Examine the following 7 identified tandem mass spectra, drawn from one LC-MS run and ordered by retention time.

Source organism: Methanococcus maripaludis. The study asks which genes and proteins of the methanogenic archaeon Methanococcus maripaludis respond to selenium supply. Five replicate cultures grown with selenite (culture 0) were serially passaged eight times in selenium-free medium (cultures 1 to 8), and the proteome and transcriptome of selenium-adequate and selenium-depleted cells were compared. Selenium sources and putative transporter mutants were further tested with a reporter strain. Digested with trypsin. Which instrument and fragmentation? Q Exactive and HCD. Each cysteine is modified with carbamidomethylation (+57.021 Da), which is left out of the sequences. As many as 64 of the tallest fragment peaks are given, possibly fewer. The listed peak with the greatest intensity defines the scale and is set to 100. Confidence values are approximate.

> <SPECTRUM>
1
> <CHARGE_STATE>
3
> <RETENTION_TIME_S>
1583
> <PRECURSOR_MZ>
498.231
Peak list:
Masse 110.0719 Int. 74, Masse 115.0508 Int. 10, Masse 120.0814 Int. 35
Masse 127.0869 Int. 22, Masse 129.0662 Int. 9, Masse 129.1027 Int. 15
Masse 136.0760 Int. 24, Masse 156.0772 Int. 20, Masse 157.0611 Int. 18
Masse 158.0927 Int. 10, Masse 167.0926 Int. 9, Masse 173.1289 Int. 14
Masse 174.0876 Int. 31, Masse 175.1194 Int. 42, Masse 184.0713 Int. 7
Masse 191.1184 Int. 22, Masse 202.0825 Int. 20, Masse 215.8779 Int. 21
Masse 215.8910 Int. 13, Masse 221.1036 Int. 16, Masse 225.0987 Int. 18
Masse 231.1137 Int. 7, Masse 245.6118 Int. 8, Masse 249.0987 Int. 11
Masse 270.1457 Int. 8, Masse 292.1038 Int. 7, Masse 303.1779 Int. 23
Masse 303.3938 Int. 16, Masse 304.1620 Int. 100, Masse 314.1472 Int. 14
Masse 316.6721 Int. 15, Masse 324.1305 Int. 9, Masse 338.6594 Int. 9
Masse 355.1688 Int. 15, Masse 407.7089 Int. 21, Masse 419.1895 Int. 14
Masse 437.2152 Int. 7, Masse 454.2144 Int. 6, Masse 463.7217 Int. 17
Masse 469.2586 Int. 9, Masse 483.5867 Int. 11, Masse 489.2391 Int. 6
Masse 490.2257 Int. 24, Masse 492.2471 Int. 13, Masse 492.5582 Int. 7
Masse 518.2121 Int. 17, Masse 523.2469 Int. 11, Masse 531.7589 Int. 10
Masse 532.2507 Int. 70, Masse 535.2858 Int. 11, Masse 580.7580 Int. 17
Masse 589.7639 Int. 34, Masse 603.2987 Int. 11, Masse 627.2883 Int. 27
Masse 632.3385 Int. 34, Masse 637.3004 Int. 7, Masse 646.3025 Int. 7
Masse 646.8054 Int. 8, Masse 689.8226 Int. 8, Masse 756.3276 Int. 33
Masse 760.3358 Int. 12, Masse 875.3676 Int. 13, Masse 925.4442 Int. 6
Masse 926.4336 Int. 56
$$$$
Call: NSLDHGIEHADER (prob. 99%)
Explained intensity: 53%
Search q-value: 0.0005
Fragment ions:
- 175.1194: y_1+ +R
- 304.1620: y_2+ +E
- 419.1895: y_3+ +D
- 490.2257: y_4+ +A
- 627.2883: y_5+ +H
- 314.1472: y_5++
- 756.3276: y_6+ +E
- 926.4336: y_8+ +GI
- 463.7217: y_8++
- 532.2507: y_9++ +H
- 589.7639: y_10++ +D
- 646.3025: y_11++ +L
- 689.8226: y_12++ +S
- 202.0825: b_2+ +NS
- 158.0927: y_1-NH3+
- 523.2469: y_9-H2O++
- 580.7580: y_10-H2O++
- 637.3004: y_11-H2O++
- 184.0713: b_2-H2O+
- 174.0876: a_2+
- 492.5582: precursor-NH3+++
- 324.1305: internal-HAD
- 437.2152: internal-HGIE
- 110.0719: H immonium
- 646.8054: y_11++ iso1

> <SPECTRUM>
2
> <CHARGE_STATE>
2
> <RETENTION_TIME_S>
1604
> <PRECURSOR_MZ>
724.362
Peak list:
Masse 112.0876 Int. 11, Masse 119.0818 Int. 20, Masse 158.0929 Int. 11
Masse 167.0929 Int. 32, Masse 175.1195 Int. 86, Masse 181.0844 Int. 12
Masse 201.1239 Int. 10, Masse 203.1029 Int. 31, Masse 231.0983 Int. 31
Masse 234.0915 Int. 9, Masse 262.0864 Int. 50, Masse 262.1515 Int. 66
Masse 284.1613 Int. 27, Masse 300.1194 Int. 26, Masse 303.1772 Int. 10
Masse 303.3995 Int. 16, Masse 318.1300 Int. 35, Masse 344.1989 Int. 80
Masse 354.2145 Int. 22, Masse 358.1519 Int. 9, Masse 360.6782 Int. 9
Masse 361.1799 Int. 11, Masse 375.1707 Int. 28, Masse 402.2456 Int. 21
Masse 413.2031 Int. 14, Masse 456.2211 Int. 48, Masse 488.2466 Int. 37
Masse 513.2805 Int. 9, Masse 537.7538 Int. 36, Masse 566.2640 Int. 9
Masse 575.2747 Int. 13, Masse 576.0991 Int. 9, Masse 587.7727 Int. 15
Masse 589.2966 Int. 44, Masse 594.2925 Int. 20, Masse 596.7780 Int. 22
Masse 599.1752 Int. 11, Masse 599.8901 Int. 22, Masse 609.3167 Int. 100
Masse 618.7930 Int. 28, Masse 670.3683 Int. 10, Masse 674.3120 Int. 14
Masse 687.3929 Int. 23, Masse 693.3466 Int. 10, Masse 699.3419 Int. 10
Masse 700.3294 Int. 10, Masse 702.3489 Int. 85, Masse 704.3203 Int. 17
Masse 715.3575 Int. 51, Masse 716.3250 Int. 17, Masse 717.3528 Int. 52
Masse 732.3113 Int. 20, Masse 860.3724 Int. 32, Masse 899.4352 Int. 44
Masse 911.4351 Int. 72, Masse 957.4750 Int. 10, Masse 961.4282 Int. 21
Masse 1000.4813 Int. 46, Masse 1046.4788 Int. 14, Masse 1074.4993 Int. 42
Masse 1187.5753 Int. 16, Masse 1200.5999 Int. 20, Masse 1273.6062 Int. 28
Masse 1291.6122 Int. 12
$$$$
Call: TESLTGGDREVQR (prob. 99%)
Explained intensity: 33%
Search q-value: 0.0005
Fragment ions:
- 175.1195: y_1+ +R
- 303.1772: y_2+ +Q
- 402.2456: y_3+ +V
- 687.3929: y_5+ +RE
- 609.3167: y_11++
- 231.0983: b_2+ +TE
- 318.1300: b_3+ +S
- 1046.4788: b_10+
- 1273.6062: b_12+ +VQ
- 158.0929: y_1-NH3+
- 513.2805: y_4-H2O+
- 670.3683: y_5-NH3+
- 1000.4813: y_9-NH3+
- 1200.5999: y_11-NH3+
- 300.1194: b_3-H2O+
- 413.2031: b_4-H2O+
- 203.1029: a_2+
- 715.3575: precursor-H2O++
- 112.0876: R-NH3 immonium

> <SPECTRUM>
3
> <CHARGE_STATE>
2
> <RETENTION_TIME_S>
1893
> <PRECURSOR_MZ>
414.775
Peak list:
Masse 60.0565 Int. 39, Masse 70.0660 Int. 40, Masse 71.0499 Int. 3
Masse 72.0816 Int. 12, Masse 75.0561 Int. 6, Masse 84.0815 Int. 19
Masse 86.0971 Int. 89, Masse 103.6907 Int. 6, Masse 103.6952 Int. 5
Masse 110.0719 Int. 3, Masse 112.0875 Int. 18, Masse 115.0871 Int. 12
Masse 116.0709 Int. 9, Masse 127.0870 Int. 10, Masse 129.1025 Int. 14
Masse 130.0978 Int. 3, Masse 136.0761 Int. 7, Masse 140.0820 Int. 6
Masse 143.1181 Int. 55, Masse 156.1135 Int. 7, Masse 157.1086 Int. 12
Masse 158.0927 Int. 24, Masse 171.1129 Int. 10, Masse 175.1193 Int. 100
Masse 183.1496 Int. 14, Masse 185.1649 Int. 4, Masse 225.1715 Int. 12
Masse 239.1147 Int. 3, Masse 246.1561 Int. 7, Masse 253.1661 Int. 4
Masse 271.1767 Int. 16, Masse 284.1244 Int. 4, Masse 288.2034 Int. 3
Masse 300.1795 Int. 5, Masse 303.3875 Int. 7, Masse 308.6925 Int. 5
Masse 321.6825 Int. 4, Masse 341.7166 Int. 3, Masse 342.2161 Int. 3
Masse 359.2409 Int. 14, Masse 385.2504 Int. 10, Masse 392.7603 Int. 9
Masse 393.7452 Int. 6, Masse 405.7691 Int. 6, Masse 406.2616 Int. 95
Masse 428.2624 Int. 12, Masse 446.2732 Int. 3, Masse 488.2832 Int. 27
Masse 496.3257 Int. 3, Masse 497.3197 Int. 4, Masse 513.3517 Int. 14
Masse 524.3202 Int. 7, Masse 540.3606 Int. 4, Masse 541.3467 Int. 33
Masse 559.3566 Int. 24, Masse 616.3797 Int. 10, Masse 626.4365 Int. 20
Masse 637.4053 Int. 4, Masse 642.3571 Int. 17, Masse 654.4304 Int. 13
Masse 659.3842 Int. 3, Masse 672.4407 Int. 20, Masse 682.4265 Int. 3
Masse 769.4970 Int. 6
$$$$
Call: RIGTILR (prob. 98%)
Explained intensity: 60%
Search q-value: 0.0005
Fragment ions:
- 175.1193: y_1+ +R
- 288.2034: y_2+ +L
- 559.3566: y_5+ +GTI
- 672.4407: y_6+ +I
- 428.2624: b_4+
- 541.3467: b_5+ +I
- 271.1767: b_5++
- 654.4304: b_6+ +L
- 157.1086: y_1-H2O+
- 158.0927: y_1-NH3+
- 253.1661: b_2-NH3+
- 524.3202: b_5-NH3+
- 637.4053: b_6-NH3+
- 513.3517: a_5+
- 626.4365: a_6+
- 405.7691: precursor-H2O++
- 406.2616: precursor-NH3++
- 143.1181: internal-IG-CO
- 171.1129: internal-IG
- 86.0971: L/I immonium
- 112.0875: R-NH3 immonium

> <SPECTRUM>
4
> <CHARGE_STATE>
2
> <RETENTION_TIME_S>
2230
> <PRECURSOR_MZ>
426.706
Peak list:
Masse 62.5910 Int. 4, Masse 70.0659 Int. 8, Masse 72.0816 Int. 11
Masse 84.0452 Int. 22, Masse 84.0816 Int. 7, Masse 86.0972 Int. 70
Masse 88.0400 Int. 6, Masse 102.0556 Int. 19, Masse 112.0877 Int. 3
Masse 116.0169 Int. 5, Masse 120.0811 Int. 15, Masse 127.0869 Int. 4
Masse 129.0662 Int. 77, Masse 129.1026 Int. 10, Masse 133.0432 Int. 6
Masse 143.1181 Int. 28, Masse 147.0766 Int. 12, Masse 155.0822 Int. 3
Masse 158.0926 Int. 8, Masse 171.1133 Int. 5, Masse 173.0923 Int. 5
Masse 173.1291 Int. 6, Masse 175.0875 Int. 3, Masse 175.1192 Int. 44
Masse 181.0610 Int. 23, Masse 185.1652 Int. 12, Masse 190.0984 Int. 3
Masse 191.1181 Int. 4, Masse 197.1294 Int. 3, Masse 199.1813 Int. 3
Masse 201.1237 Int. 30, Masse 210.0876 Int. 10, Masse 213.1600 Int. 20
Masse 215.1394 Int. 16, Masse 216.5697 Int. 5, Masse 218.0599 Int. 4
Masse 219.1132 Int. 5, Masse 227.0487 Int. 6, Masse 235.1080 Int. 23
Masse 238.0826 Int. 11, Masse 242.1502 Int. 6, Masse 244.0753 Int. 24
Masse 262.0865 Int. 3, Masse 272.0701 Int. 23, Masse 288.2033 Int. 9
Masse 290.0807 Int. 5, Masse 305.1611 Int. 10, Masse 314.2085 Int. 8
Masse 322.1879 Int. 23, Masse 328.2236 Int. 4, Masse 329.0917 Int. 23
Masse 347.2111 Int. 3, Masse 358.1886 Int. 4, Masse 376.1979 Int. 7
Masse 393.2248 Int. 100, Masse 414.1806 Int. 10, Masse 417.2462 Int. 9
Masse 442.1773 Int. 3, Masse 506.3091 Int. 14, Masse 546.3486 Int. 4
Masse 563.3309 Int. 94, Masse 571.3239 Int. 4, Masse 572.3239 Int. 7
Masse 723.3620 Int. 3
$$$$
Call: ECGIAFR (prob. 99%)
Explained intensity: 57%
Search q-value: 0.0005
Fragment ions:
- 175.1192: y_1+ +R
- 322.1879: y_2+ +F
- 393.2248: y_3+ +A
- 506.3091: y_4+ +I
- 563.3309: y_5+ +G
- 723.3620: y_6+ +C
- 290.0807: b_2+ +EC
- 158.0926: y_1-NH3+
- 305.1611: y_2-NH3+
- 376.1979: y_3-NH3+
- 272.0701: b_2-H2O+
- 329.0917: b_3-H2O+
- 442.1773: b_4-H2O+
- 102.0556: a_1+
- 262.0865: a_2+
- 143.1181: internal-GI-CO
- 171.1133: internal-GI
- 191.1181: internal-AF-CO
- 218.0599: internal-CG
- 219.1132: internal-AF
- 242.1502: internal-GIA
- 84.0452: E-H2O immonium
- 86.0972: L/I immonium
- 112.0877: R-NH3 immonium
- 120.0811: F immonium
- 133.0432: C(cam) immonium

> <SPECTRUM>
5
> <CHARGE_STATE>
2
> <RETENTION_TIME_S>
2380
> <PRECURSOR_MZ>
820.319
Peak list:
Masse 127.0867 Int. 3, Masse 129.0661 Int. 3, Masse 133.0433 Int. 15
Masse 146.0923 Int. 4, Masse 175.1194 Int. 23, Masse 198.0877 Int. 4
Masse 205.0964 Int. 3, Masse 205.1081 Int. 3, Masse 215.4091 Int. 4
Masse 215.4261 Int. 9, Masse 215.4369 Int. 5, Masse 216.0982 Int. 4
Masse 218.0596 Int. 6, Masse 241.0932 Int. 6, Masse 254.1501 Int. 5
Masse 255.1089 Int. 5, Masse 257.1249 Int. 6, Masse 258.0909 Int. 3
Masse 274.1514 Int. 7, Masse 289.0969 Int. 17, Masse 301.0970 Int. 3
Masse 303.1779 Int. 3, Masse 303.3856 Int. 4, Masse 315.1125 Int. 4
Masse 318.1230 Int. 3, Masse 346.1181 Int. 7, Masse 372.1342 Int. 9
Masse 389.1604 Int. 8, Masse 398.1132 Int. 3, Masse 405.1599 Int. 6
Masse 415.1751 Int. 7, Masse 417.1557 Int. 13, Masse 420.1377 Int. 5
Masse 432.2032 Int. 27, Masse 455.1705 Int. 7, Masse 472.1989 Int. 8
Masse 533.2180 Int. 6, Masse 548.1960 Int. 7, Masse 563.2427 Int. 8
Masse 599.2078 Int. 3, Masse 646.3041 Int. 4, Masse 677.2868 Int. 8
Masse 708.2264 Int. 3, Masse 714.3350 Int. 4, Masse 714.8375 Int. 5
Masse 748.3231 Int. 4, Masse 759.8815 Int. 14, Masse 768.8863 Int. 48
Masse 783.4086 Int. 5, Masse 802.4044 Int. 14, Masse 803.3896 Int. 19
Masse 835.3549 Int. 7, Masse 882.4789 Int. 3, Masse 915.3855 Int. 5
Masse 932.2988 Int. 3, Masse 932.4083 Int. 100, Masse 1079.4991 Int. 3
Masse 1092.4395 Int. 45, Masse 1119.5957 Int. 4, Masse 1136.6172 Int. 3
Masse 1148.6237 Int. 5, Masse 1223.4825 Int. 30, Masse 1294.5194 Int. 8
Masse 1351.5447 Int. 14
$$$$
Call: AGCGAMCPSANMPCR (prob. 99%)
Explained intensity: 59%
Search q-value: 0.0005
Fragment ions:
- 175.1194: y_1+ +R
- 432.2032: y_3+ +PC
- 563.2427: y_4+ +M
- 677.2868: y_5+ +N
- 748.3231: y_6+ +A
- 835.3549: y_7+ +S
- 932.4083: y_8+ +P
- 1092.4395: y_9+ +C
- 1223.4825: y_10+ +M
- 1294.5194: y_11+ +A
- 1351.5447: y_12+ +G
- 129.0661: b_2+ +AG
- 289.0969: b_3+ +C
- 346.1181: b_4+ +G
- 417.1557: b_5+ +A
- 548.1960: b_6+ +M
- 708.2264: b_7+ +C
- 318.1230: y_2-NH3+
- 415.1751: y_3-NH3+
- 915.3855: y_8-NH3+
- 389.1604: a_5+
- 218.0596: internal-GC
- 258.0909: internal-CP
- 420.1377: internal-CGAM
- 133.0433: C(cam) immonium

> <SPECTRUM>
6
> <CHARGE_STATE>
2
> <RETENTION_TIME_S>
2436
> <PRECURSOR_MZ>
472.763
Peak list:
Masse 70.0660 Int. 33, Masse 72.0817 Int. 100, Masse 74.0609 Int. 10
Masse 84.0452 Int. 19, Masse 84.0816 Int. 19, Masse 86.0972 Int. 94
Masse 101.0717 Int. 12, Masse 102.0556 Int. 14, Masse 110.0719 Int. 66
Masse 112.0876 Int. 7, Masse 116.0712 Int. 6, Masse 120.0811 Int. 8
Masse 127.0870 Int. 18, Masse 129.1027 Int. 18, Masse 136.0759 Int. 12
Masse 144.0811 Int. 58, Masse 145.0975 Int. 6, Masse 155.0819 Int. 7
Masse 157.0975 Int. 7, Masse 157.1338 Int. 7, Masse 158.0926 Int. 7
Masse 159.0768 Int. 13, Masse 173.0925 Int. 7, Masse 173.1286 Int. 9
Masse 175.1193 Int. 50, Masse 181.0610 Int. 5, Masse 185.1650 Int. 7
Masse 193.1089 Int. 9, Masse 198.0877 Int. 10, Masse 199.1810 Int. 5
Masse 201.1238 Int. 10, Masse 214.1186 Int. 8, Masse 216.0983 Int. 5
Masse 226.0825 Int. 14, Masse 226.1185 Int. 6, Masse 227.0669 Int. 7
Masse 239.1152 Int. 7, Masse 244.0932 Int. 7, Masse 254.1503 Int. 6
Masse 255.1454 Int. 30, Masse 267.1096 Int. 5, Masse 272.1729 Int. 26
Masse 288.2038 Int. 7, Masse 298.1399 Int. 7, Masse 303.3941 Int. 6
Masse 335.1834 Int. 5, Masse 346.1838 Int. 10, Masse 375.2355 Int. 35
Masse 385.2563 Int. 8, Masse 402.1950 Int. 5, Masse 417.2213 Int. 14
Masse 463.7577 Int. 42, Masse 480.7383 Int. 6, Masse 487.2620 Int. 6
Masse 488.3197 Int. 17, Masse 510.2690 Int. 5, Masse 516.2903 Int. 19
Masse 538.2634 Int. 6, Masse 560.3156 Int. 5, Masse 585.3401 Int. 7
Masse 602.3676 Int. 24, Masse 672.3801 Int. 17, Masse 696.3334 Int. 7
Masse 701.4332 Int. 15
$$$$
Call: QDVNISIR (prob. 99%)
Explained intensity: 47%
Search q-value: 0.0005
Fragment ions:
- 175.1193: y_1+ +R
- 288.2038: y_2+ +I
- 375.2355: y_3+ +S
- 488.3197: y_4+ +I
- 602.3676: y_5+ +N
- 701.4332: y_6+ +V
- 244.0932: b_2+ +QD
- 158.0926: y_1-NH3+
- 585.3401: y_5-NH3+
- 226.0825: b_2-H2O+
- 227.0669: b_2-NH3+
- 101.0717: a_1+
- 216.0983: a_2+
- 463.7577: precursor-H2O++
- 173.1286: internal-IS-CO
- 201.1238: internal-IS
- 214.1186: internal-VN
- 72.0817: V immonium
- 84.0452: Q-NH3 immonium
- 86.0972: L/I immonium
- 112.0876: R-NH3 immonium

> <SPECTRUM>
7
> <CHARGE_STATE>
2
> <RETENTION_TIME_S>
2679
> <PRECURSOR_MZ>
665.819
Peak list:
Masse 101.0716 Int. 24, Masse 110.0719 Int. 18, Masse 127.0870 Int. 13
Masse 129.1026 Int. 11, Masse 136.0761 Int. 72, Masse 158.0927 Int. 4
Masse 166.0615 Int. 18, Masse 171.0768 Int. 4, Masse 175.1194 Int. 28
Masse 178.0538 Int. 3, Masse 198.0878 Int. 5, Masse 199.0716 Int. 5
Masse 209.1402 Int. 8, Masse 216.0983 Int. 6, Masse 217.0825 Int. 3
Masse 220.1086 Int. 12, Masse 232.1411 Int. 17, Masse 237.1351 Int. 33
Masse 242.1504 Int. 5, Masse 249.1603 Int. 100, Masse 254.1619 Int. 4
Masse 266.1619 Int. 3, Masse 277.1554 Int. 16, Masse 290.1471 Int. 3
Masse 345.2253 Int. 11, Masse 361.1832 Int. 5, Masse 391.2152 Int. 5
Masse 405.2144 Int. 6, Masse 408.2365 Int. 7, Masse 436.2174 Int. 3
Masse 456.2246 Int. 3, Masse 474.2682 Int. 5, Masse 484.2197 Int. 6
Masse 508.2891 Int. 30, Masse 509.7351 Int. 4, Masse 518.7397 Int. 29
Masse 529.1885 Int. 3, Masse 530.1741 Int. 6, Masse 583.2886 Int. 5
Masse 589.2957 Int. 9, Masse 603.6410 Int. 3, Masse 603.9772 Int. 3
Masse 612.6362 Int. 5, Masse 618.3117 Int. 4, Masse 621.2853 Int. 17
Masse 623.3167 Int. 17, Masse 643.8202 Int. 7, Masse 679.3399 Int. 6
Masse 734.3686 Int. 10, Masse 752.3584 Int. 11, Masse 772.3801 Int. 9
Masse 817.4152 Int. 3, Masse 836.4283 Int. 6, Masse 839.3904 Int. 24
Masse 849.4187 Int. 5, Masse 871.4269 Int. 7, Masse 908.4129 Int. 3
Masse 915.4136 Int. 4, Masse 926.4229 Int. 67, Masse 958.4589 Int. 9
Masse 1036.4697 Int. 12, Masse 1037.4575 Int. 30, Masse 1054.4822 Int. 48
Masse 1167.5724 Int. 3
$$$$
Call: YIQSSEDYLGR (prob. 99%)
Explained intensity: 67%
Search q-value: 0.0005
Fragment ions:
- 175.1194: y_1+ +R
- 232.1411: y_2+ +G
- 345.2253: y_3+ +L
- 508.2891: y_4+ +Y
- 623.3167: y_5+ +D
- 752.3584: y_6+ +E
- 839.3904: y_7+ +S
- 926.4229: y_8+ +S
- 1054.4822: y_9+ +Q
- 1167.5724: y_10+ +I
- 277.1554: b_2+ +YI
- 405.2144: b_3+ +Q
- 158.0927: y_1-NH3+
- 908.4129: y_8-H2O+
- 1036.4697: y_9-H2O+
- 1037.4575: y_9-NH3+
- 518.7397: y_9-H2O++
- 249.1603: a_2+
- 198.0878: internal-QS-H2O
- 199.0716: internal-SE-H2O
- 216.0983: internal-QS
- 217.0825: internal-SE
- 242.1504: internal-IQ
- 101.0716: Q immonium
- 136.0761: Y immonium